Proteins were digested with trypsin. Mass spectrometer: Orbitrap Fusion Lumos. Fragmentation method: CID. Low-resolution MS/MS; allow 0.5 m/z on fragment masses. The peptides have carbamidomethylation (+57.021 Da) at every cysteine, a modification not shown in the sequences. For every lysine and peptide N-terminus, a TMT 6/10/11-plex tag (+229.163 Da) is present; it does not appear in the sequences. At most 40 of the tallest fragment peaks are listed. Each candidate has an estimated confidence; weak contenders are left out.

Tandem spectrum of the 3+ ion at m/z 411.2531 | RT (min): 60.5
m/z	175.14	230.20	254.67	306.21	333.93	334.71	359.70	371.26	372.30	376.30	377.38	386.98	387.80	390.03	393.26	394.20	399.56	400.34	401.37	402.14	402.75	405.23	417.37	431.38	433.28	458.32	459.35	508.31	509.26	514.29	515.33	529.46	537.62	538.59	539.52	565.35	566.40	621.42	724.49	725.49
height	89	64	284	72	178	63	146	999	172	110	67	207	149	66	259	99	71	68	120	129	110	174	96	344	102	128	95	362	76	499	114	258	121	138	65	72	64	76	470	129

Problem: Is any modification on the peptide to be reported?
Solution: No modification to report.

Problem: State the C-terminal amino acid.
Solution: Arginine (R).

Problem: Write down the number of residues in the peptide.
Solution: A total of 9 residues.

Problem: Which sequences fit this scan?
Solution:
1. GNLPLHPVR: firm, 99%

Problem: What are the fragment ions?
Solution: 175.14 y(1), 371.26 y(3), 508.31 y(4), 254.67 y(4)^2, 621.42 y(5), 359.70 y(6)^2, 401.37 b(2), 514.29 b(3), 306.21 b(4)^2, 724.49 b(5), 431.38 b(6)^2, 529.46 b(8)^2, 405.23 parent-H2O^3, 372.30 y(3) M+1, 509.26 y(4) M+1, 515.33 b(3) M+1, 725.49 b(5) M+1